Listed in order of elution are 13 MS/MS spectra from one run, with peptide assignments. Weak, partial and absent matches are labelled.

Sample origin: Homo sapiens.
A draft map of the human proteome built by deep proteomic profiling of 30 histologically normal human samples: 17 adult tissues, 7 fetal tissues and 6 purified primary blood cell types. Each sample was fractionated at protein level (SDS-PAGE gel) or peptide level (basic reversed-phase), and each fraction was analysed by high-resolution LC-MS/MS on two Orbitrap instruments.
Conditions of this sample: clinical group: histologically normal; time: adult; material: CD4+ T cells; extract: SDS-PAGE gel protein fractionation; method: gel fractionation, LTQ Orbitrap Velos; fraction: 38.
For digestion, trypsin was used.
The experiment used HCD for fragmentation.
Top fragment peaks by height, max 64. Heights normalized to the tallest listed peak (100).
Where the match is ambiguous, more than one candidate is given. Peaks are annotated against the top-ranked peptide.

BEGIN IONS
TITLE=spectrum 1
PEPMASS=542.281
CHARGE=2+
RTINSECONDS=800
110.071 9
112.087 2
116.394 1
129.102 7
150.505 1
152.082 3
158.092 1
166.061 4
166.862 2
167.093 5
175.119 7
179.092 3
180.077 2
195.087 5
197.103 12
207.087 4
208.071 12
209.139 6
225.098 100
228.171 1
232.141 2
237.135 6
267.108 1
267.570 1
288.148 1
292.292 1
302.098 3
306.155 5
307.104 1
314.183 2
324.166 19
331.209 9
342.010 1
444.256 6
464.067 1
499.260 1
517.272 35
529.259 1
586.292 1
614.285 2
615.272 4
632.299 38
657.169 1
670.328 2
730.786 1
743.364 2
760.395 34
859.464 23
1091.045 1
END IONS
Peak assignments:
y1 +R	175.12
y2 +G	232.14
y3 +V	331.21
y5 +GE	517.27
y6 +N(+0.98)	632.30
y7 +K	760.40
y8 +V	859.46
b2 +SH	225.10
b3 +V	324.17
y1-NH3	158.09
y3-NH3	314.18
y5-H2O	499.26
y6-H2O	614.29
y6-NH3	615.27
y7-NH3	743.36
b2-H2O	207.09
b3-H2O	306.16
a2	197.10
HV-CO internal	209.14
VK internal	228.17
HV internal	237.14
N(+0.98)GE internal	302.10
imm. H	110.07
imm. R-NH3	112.09
Shortlist:
#1 SHVKN(+0.98)GEVGR (confidence 99%)
Theoretical neutral mass: 1082.5469 Da | Backbone bonds with an ion: 7 of 9 | Measured neutral mass: 1082.547 Da

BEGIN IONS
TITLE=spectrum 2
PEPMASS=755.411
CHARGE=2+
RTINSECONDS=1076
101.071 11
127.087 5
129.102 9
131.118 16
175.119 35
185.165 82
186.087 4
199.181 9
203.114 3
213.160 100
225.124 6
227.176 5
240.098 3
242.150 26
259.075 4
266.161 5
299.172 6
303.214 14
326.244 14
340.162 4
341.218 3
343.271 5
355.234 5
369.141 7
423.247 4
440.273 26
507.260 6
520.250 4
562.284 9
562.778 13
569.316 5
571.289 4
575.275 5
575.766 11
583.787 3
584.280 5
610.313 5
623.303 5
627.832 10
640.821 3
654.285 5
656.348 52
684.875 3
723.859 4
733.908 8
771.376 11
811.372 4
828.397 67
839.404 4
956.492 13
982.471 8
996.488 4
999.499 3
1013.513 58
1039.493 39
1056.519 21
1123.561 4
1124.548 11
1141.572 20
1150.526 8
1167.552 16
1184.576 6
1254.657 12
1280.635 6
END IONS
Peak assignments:
y1 +R	175.12
y2 +K	303.21
y3 +H	440.27
y4 +E	569.32
y5 +S	656.35
y6 +D	771.38
y7 +G	828.40
y8 +K	956.49
y9 +G	1013.51
y9^2+	507.26
y10 +Q	1141.57
y10^2+	571.29
y11 +L	1254.66
y11^2+	627.83
y3-NH3	423.25
y7-NH3	811.37
y9-NH3	996.49
y10-H2O	1123.56
y10-NH3	1124.55
y10-H2O^2+	562.28
y10-NH3^2+	562.78
QG internal	186.09
LL-CO internal	199.18
LL internal	227.18
LQ internal	242.15
HK internal	266.16
LQG internal	299.17
LLQ internal	355.23
imm. Q	101.07
Shortlist:
#1 (+43.01)-VLLQGKGDSEHKR (confidence 99%)
Theoretical neutral mass: 1508.8059 Da | Backbone bonds with an ion: 11 of 12 | Measured neutral mass: 1508.807 Da

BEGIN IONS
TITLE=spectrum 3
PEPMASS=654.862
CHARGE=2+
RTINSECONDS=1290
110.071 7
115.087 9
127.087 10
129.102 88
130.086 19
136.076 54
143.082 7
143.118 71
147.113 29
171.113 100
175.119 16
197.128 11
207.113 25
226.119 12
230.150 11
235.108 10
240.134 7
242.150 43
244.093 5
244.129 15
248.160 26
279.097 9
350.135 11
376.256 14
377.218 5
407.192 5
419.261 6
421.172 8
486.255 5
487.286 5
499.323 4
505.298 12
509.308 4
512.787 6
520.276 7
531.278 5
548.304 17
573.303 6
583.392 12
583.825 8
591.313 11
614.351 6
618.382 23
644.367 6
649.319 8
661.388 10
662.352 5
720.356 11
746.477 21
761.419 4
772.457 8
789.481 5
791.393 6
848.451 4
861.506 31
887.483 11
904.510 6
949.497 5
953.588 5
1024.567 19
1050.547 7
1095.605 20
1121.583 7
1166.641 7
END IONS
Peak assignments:
y1 +K	147.11
y2 +T	248.16
y3 +K	376.26
y4 +E	505.30
y5 +L	618.38
y6 +K	746.48
y7 +D	861.51
y8 +Y	1024.57
y8^2+	512.79
y9 +A	1095.61
y9^2+	548.30
y10 +A	1166.64
y10^2+	583.83
b1 +(+43.01)-V	143.08
y1-H2O	129.10
y1-NH3	130.09
y2-H2O	230.15
y4-H2O	487.29
a1	115.09
AYD internal	350.14
YDK internal	407.19
AAYD internal	421.17
DKLE internal	486.26
KLEK internal	499.32
YDKL internal	520.28
imm. Y	136.08
Shortlist:
#1 (+43.01)-VAAYDKLEKTK (confidence 99%)
Theoretical neutral mass: 1307.7085 Da | Backbone bonds with an ion: 10 of 10 | Measured neutral mass: 1307.709 Da

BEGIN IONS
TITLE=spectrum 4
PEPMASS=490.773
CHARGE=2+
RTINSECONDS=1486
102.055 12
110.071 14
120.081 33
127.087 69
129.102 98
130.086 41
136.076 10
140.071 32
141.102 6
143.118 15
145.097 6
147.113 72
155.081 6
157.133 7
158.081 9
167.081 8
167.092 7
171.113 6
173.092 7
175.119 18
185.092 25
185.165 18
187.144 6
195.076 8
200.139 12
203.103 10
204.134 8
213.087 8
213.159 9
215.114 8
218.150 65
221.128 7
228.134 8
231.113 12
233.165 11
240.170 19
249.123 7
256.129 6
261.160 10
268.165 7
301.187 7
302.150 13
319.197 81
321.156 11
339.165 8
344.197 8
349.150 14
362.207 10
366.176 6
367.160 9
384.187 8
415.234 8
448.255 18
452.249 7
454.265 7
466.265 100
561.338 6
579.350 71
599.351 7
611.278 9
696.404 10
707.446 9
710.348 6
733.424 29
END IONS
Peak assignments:
y1 +K	147.11
y2 +A	218.15
y3 +T	319.20
y4 +F	466.27
y5 +L	579.35
y6 +K	707.45
y1-H2O	129.10
y1-NH3	130.09
y2-H2O	200.14
y3-H2O	301.19
y4-H2O	448.26
y5-H2O	561.34
b3-H2O	384.19
TA-CO internal	145.10
TA-H2O internal	155.08
TA internal	173.09
FT-CO internal	221.13
FT-H2O internal	231.11
LF-CO internal	233.17
FT internal	249.12
LF internal	261.16
LFT-H2O internal	344.20
LFT internal	362.21
imm. E	102.06
imm. F	120.08
Shortlist:
#1 (+43.01)-ETKLFTAK (confidence 98%)
Theoretical neutral mass: 979.5338 Da | Backbone bonds with an ion: 6 of 7 | Measured neutral mass: 979.531 Da

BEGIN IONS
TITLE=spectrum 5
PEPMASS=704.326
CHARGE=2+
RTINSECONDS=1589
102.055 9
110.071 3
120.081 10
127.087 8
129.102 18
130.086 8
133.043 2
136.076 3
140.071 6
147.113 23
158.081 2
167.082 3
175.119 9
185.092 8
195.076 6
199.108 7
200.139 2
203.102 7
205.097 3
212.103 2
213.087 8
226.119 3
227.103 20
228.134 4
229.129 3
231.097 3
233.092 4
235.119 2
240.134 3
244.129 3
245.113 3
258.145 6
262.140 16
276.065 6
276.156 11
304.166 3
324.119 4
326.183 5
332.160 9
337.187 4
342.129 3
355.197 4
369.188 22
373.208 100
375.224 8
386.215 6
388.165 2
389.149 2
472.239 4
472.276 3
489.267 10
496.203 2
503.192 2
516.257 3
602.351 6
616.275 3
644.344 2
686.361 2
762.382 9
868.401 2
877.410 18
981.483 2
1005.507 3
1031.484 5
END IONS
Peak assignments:
y1 +K	147.11
y2 +D	262.14
y3 +L	375.22
y4 +N	489.27
y5 +L	602.35
y6 +C(+57.02)	762.38
y7 +D	877.41
b2 +ET	231.10
y1-H2O	129.10
y1-NH3	130.09
y2-H2O	244.13
y2-NH3	245.11
y4-NH3	472.24
y8-NH3	1031.48
b2-H2O	213.09
b3-H2O	342.13
a1	102.06
a2	203.10
C(+57.02)LN internal	388.17
DC(+57.02)L internal	389.15
DC(+57.02)LN internal	503.19
imm. C(cam)	133.04
Shortlist:
#1 ETEK(+43.01)DC(+57.02)LNLDK (confidence 50%)
#2 (+43.01)-ETEKDC(+57.02)LNLDK (confidence 50%)
Positional isomers that this scan does not fully resolve.
Measured neutral mass: 1406.637 Da

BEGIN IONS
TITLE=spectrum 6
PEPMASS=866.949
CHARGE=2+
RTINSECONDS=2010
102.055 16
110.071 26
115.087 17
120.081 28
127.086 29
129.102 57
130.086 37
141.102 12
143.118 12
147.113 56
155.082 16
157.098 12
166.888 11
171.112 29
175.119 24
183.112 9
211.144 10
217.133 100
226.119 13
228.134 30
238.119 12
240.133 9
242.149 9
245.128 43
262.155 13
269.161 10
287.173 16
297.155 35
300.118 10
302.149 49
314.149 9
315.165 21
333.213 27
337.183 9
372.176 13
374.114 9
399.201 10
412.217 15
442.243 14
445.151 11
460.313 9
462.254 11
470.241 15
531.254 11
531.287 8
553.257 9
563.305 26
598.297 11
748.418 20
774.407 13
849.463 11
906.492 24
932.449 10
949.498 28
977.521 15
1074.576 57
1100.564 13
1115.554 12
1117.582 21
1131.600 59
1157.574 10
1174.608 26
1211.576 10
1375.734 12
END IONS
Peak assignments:
y1 +K	147.11
y3 +SV	333.21
y4 +E	462.25
y5 +T	563.31
y7 +GK	748.42
y8 +T	849.46
y9 +G	906.49
y10 +A	977.52
y11 +P	1074.58
y12 +G	1131.60
y14 +PF	1375.73
b1 +(+43.01)-L	157.10
y1-NH3	130.09
a1	129.10
GPA internal	226.12
TGK-H2O internal	269.16
TGK internal	287.17
PFG internal	302.15
PFGP internal	399.20
PFGPA internal	470.24
imm. E	102.06
imm. F	120.08
Shortlist:
#1 (+43.01)-LGGSPFGPAGTGKTESVK (confidence 99%)
Theoretical neutral mass: 1731.8792 Da | Backbone bonds with an ion: 12 of 17 | Measured neutral mass: 1731.883 Da

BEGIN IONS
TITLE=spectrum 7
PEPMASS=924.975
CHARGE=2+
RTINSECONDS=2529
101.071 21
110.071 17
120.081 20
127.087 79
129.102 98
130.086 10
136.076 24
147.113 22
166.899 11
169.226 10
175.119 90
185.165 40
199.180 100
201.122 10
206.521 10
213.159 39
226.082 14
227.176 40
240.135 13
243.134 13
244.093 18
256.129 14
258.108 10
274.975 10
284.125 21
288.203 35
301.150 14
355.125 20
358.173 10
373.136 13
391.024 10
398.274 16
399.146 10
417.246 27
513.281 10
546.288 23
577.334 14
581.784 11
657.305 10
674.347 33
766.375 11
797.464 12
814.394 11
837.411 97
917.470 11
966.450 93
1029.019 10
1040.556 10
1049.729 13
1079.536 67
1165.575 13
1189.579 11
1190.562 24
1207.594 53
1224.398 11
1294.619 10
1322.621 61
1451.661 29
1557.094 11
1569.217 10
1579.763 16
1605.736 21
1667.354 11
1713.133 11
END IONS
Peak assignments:
y1 +R	175.12
y2 +L	288.20
y3 +E	417.25
y4 +E	546.29
y5 +Q	674.35
y6 +Y	837.41
y7 +E	966.45
y8 +L	1079.54
y9 +Q	1207.59
y10 +D	1322.62
y11 +E	1451.66
y12 +K	1579.76
b3 +(+43.01)-LIK	398.27
y9-H2O	1189.58
y9-NH3	1190.56
a1	129.10
LE internal	243.13
DQ internal	244.09
QE internal	258.11
EDQ-H2O internal	355.13
EDQ internal	373.14
imm. Q	101.07
imm. Y	136.08
Shortlist:
#1 (+43.01)-LIKEDQLEYQEELR (confidence 85%)
#2 LIK(+43.01)EDQLEYQEELR (confidence 15%)
Positional isomers that this scan does not fully resolve.
Theoretical neutral mass: 1847.9265 Da | Backbone bonds with an ion: 12 of 13 | Measured neutral mass: 1847.935 Da

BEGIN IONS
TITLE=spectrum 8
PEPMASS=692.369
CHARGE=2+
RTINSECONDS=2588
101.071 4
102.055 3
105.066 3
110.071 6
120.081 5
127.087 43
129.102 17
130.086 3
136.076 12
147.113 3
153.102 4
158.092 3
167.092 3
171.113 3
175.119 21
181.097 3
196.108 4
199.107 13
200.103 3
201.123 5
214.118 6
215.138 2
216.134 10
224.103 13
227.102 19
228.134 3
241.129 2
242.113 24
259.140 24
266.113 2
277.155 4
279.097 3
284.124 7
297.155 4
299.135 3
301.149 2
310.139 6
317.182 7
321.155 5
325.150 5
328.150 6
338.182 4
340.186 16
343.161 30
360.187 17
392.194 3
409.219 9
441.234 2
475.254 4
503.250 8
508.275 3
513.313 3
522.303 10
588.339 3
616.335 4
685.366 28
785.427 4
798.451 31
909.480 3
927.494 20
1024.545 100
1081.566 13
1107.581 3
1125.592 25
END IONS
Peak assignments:
y1 +R	175.12
y2 +Y	338.18
y3 +A	409.22
y4 +L	522.30
y5 +Y	685.37
y6 +I	798.45
y7 +E	927.49
y8 +P	1024.55
y9 +T	1125.59
b2 +(+43.01)-SK	259.14
b3 +T	360.19
y1-NH3	158.09
y2-NH3	321.16
y3-NH3	392.19
y7-H2O	909.48
y9-H2O	1107.58
b2-H2O	241.13
b2-NH3	242.11
b3-NH3	343.16
TP-CO internal	171.11
TP-H2O internal	181.10
TP internal	199.11
PE internal	227.10
IY internal	277.16
TPE-H2O internal	310.14
TPE internal	328.15
PEI internal	340.19
TPEI internal	441.23
PEIY internal	503.25
PEIYL internal	616.34
imm. E	102.06
imm. Y	136.08
Shortlist:
#1 (+43.01)-SKTPEIYLAYR (confidence 99%)
Theoretical neutral mass: 1382.7194 Da | Backbone bonds with an ion: 9 of 10 | Measured neutral mass: 1382.723 Da

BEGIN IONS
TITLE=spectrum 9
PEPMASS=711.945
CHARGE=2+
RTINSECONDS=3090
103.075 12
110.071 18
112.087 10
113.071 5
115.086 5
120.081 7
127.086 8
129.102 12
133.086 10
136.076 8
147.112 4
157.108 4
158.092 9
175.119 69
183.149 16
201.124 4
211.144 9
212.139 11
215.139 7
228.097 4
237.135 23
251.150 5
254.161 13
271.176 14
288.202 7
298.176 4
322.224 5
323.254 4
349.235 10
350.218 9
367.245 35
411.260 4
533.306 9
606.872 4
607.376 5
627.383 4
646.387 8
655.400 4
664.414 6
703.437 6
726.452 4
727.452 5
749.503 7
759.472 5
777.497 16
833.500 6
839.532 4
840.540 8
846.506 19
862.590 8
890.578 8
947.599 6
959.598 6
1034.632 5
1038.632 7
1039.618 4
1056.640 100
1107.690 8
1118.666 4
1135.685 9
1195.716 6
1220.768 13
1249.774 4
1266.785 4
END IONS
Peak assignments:
y1 +R	175.12
y2 +L	288.20
y5 +GST	533.31
y6 +I	646.39
y7 +L	759.47
y8 +S	846.51
y10 +PL	1056.64
y11^2+ +R	606.87
y12^2+ +P	655.40
b2 +IP	211.14
b3 +R	367.25
b6 +PLS	664.41
b7 +L	777.50
b8 +I	890.58
b9 +G	947.60
b10 +S	1034.63
b11 +T	1135.69
y1-H2O	157.11
y1-NH3	158.09
y2-NH3	271.18
y10-H2O	1038.63
y10-NH3	1039.62
y11-NH3	1195.72
b3-H2O	349.24
b3-NH3	350.22
a2	183.15
a7	749.50
a8	862.59
a11	1107.69
LS internal	201.12
TL internal	215.14
PR internal	254.16
PLS internal	298.18
PLSL internal	411.26
imm. R-NH3	112.09
y11^2+ isotope	607.38
Shortlist:
#1 IPRPLSLIGSTLR (confidence 99%)
Theoretical neutral mass: 1421.8718 Da | Backbone bonds with an ion: 11 of 12 | Measured neutral mass: 1421.875 Da

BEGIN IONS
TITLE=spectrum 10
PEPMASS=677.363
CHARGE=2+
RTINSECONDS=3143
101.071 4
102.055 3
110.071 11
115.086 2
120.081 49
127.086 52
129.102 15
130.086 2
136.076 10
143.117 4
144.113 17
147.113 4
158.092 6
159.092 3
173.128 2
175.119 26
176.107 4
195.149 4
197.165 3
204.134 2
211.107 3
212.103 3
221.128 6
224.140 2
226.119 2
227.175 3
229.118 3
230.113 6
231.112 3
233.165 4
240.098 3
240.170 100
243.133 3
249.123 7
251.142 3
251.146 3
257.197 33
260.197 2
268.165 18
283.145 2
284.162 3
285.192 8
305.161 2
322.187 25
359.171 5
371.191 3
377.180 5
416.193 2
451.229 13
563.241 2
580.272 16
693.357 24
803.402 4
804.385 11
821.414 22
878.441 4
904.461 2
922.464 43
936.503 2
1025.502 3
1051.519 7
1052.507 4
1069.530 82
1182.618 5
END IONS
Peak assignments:
y1 +R	175.12
y2 +F	322.19
y3 +E	451.23
y4 +E	580.27
y5 +L	693.36
y6 +Q	821.41
y7 +T	922.46
y8 +F	1069.53
y9 +I	1182.62
b2 +(+43.01)-KI	285.19
y1-NH3	158.09
y2-NH3	305.16
y4-NH3	563.24
y6-H2O	803.40
y6-NH3	804.39
y8-H2O	1051.52
y8-NH3	1052.51
b2-NH3	268.17
a1	144.11
a2	257.20
TQ-H2O internal	212.10
FT-CO internal	221.13
TQ internal	230.11
FT-H2O internal	231.11
LE internal	243.13
FT internal	249.12
FTQ-H2O internal	359.17
QLE internal	371.19
FTQ internal	377.18
imm. Q	101.07
imm. E	102.06
imm. F	120.08
Shortlist:
#1 (+43.01)-KIFTQLEEFR (confidence 98%)
Theoretical neutral mass: 1352.7089 Da | Backbone bonds with an ion: 9 of 9 | Measured neutral mass: 1352.711 Da

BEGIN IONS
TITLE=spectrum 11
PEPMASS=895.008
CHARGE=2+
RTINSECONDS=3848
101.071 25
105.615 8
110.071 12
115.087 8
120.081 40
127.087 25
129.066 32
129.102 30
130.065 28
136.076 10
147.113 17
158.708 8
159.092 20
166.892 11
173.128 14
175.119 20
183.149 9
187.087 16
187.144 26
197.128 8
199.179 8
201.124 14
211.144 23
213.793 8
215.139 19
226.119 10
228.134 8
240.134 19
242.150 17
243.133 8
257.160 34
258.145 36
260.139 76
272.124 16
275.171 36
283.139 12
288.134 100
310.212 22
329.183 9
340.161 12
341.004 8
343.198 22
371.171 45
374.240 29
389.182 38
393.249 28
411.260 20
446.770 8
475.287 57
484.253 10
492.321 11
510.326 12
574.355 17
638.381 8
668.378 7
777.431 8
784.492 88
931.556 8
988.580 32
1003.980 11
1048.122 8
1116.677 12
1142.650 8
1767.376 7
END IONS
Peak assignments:
y1 +K	147.11
y2 +Q	275.17
y3 +V	374.24
y4 +T	475.29
y5 +V	574.36
y7 +PL	784.49
y8 +F	931.56
y9 +G	988.58
b2 +TW	288.13
b3 +T	389.18
y1-H2O	129.10
y2-H2O	257.16
y2-NH3	258.15
y10-NH3	1142.65
b3-H2O	371.17
b4-H2O	484.25
a2	260.14
VT-CO internal	173.13
PL-CO internal	183.15
TL-CO internal	187.14
TL-H2O internal	197.13
VT internal	201.12
PL internal	211.14
TL internal	215.14
VQ internal	228.13
LQ internal	242.15
PLV internal	310.21
TVQ internal	329.18
TLQ internal	343.20
PLVT internal	411.26
PLVTV internal	510.33
imm. Q	101.07
imm. F	120.08
imm. W	159.09
Shortlist:
#1 TWTLQK(+43.01)GFPLVTVQK (confidence 99%)
Theoretical neutral mass: 1787.9934 Da | Backbone bonds with an ion: 10 of 14 | Measured neutral mass: 1788.001 Da

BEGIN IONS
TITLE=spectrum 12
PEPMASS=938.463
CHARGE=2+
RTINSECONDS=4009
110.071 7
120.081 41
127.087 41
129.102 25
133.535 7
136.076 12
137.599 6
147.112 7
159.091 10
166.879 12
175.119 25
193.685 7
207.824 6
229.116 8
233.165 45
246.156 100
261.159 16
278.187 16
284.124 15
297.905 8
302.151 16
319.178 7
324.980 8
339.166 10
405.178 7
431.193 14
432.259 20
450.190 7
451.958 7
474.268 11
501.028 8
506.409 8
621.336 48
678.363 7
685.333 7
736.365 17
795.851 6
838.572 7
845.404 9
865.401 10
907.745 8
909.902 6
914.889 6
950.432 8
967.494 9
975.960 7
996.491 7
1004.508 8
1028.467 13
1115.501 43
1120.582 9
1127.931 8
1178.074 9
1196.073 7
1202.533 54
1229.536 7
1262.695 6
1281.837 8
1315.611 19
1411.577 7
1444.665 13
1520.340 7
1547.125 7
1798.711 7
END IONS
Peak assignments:
y1 +R	175.12
y2 +A	246.16
y4 +LD	474.27
y5 +F	621.34
y6 +D	736.37
y7 +E	865.40
y8 +Y	1028.47
y9 +S	1115.50
y10 +S	1202.53
y11 +L	1315.61
y12 +E	1444.67
b3 +(+43.01)-IFK	432.26
a1	129.10
LD internal	229.12
FL-CO internal	233.17
FL internal	261.16
imm. F	120.08
imm. Y	136.08
Shortlist:
#1 (+43.01)-IFKELSSYEDFLDAR (confidence 80%)
#2 IFK(+43.01)ELSSYEDFLDAR (confidence 15%)
Positional isomers that this scan does not fully resolve.
Measured neutral mass: 1874.911 Da

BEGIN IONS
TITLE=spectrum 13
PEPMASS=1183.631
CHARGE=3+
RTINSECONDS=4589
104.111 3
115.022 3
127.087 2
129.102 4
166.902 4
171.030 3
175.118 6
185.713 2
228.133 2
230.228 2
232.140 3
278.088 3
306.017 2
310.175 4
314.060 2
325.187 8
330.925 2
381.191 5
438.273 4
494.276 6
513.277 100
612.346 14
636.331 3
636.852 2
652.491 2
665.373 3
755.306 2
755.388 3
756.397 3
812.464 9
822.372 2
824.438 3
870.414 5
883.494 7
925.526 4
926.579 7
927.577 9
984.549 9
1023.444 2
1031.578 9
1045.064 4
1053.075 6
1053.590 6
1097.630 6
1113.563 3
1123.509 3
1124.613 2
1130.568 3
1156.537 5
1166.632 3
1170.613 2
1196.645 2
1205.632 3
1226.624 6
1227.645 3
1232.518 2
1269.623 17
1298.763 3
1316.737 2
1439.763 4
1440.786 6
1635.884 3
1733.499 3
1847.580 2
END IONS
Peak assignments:
y1 +R	175.12
y2 +G	232.14
y5 +PPS	513.28
y6 +V	612.35
y8 +TV	812.46
y9 +A	883.49
y10 +T	984.55
y11 +L	1097.63
b6	755.39
b11	1156.54
b12 +I	1269.62
b23^2+	1226.62
b12-CH4SO	1205.63
IN internal	228.13
PIN internal	325.19
IPIN internal	438.27
Shortlist:
#1 (+43.01)-M(+15.99)SHLKVGSAADIPINISETDLSLLTATVVPPSGR (confidence 90%)
Theoretical neutral mass: 3547.8556 Da | Backbone bonds with an ion: 11 of 33 | Measured neutral mass: 3547.871 Da